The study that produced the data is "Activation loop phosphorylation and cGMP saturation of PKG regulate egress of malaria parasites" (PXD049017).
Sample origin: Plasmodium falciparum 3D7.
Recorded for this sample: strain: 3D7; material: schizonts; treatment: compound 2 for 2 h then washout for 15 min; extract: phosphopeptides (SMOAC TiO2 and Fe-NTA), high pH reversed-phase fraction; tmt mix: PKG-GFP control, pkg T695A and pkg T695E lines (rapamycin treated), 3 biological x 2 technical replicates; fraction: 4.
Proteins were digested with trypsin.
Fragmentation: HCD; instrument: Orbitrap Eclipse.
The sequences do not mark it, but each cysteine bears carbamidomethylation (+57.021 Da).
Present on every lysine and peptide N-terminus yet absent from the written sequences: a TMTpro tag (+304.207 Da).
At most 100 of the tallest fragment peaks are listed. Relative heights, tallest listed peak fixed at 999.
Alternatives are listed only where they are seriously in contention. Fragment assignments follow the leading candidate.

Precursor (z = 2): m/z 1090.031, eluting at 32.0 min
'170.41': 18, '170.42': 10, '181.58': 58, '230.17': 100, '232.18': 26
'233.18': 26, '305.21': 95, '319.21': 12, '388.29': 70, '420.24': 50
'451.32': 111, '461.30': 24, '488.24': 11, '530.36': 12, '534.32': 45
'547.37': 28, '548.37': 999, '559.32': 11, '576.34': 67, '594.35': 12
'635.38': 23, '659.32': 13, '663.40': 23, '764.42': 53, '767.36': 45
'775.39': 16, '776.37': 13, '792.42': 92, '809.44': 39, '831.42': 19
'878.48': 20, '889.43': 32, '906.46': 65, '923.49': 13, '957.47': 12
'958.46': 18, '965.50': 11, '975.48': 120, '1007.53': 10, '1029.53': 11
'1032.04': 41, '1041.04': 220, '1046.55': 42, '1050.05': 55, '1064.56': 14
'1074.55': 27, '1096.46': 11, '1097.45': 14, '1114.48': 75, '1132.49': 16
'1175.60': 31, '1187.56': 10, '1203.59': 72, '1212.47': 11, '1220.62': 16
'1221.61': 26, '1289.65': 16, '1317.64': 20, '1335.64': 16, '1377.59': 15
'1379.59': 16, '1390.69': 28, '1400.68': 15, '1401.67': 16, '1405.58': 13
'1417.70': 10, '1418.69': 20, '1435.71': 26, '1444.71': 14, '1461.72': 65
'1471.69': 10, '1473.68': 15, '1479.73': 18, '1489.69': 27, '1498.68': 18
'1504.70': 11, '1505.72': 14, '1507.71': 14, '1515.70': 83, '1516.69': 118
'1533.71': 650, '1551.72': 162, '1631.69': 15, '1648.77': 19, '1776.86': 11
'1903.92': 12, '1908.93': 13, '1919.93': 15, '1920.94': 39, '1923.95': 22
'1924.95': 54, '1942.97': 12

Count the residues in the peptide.
It has 13 residues.

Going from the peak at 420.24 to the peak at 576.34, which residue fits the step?
A difference of 156.10 is observed; it matches arginine (R), residue mass 156.10.

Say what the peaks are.
m/z 451.32: y1
m/z 548.37: y2
m/z 663.40: y3
m/z 878.48: y5
m/z 1007.53: y6
m/z 420.24: b1
m/z 576.34: b2
m/z 792.42: b4
m/z 906.46: b5
m/z 1631.69: b11
m/z 530.36: y2-H2O
m/z 831.42: y12-H3PO4 2+
m/z 559.32: b2-NH3
m/z 775.39: b4-NH3
m/z 889.43: b5-NH3
m/z 975.48: b6-H3PO4
m/z 488.24: b6-H3PO4 2+
m/z 1074.55: b7-H3PO4
m/z 1203.59: b8-H3PO4
m/z 1317.64: b9-H3PO4
m/z 659.32: b9-H3PO4 2+
m/z 1418.69: b10-H3PO4
m/z 1533.71: b11-H3PO4
m/z 767.36: b11-H3PO4 2+
m/z 635.38: a3
m/z 764.42: a4
m/z 1041.04: precursor-H3PO4 2+
m/z 305.21: tag ion

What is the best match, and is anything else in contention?
DRSENS[Phospho]VENTDPK
Confidence in the match: 95%
Close rivals: none in contention

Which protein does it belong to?
Nucleosome assembly protein (PF3D7_0919000, Q8I2W3), residues 4 to 16.

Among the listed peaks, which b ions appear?
b1, b2, b4, b5 and b11.

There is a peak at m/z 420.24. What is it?
At m/z 420.24: b1, corresponding to the first residue (D), charge 1+.